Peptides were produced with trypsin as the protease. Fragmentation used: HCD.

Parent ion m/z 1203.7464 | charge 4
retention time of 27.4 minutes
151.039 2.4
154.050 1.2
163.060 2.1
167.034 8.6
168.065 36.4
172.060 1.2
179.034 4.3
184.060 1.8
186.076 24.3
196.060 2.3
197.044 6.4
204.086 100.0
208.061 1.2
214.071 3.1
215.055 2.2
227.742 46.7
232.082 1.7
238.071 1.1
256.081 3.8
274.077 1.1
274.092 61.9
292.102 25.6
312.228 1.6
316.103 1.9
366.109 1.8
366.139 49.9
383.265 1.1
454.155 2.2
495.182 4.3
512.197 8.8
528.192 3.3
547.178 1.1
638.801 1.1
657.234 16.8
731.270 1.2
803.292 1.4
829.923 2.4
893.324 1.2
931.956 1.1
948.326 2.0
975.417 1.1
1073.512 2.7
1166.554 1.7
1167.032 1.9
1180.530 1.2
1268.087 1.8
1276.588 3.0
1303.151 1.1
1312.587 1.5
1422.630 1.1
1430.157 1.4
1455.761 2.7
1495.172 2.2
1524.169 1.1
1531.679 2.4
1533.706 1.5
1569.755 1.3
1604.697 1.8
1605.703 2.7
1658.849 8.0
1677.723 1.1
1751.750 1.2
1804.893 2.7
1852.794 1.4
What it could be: unidentified
Neutral mass: 4810.956 Da